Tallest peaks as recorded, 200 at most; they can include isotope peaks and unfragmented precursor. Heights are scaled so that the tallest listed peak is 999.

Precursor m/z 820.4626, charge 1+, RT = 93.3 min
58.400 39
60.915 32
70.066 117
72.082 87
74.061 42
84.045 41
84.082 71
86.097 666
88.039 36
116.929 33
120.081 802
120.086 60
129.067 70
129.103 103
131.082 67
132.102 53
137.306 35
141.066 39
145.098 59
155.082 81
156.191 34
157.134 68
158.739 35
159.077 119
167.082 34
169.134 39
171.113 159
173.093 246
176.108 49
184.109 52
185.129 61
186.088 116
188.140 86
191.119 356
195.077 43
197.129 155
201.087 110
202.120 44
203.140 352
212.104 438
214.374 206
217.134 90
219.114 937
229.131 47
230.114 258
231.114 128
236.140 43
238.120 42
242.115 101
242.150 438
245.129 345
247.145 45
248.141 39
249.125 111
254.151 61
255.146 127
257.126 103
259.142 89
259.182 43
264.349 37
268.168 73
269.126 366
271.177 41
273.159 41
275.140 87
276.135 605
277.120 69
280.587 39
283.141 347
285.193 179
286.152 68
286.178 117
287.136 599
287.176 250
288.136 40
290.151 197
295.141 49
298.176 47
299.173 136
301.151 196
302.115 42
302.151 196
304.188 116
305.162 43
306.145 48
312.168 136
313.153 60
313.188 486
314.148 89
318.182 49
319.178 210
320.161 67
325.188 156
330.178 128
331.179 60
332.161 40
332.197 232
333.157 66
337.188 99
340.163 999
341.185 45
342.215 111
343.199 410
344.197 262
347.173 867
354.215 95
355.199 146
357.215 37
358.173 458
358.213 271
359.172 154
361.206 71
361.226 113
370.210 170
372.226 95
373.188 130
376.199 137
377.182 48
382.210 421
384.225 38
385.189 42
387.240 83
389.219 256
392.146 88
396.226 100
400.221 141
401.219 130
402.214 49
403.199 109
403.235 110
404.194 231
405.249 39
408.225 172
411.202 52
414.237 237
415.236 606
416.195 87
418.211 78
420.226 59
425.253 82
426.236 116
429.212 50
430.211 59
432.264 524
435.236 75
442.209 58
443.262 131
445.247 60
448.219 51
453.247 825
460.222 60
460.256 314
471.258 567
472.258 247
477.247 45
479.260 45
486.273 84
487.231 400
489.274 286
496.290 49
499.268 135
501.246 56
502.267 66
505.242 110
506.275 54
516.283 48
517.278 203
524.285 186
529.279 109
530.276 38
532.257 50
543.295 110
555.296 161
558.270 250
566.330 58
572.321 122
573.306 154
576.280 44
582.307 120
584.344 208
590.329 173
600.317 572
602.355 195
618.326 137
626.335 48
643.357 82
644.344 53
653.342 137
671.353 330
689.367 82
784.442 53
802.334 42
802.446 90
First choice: FALGAGTAL [confident, 99%]
PTMs: none
Formula: C38H61N9O11
Theoretical neutral mass: 819.4491 Da
Precursor mass error: +7.6 ppm
Explained intensity: 37%
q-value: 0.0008
Source protein: NADPH-dependent 3-demethoxyubiquinone 3-hydroxylase, mitochondrial (COQ7, Q99807)
Protein's organism: Homo sapiens
Precursor neutral mass: 819.455 Da
Assignments: 132.102 = y1 +L, 203.140 = y2 +A, 304.188 = y3 +T, 361.206 = y4 +G, 602.355 = y7 +LGA, 219.114 = b2 +FA, 332.197 = b3 +L, 389.219 = b4 +G, 460.256 = b5 +A, 517.278 = b6 +G, 618.326 = b7 +T, 689.367 = b8 +A, 185.129 = y2-H2O, 286.178 = y3-H2O, 343.199 = y4-H2O, 414.237 = y5-H2O, 471.258 = y6-H2O, 584.344 = y7-H2O, 499.268 = b6-H2O, 600.317 = b7-H2O, 671.353 = b8-H2O, 191.119 = a2, 361.226 = a4, 432.264 = a5, 590.329 = a7, 802.446 = p-H2O, 186.088 = internal GAG, 212.104 = internal AGT-H2O, 230.114 = internal AGT, 242.150 = internal ALG, 287.136 = internal GAGT, 299.173 = internal LGAG, 301.151 = internal AGTA, 313.188 = internal ALGA, 74.061 = imm T, 86.097 = imm L/I, 120.081 = imm F, 472.258 = y6-H2O isotope

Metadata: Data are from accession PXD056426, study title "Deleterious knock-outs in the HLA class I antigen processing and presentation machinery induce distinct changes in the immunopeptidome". Species sampled: Homo sapiens. Experimental condition: strain: HAP1; material: cultured cells; extract: HLA class I immunopeptides (W6/32 immunoprecipitation). No protease step here; the peptides were measured undigested. The instrument in this experiment was Q Exactive HF; ions were fragmented by HCD.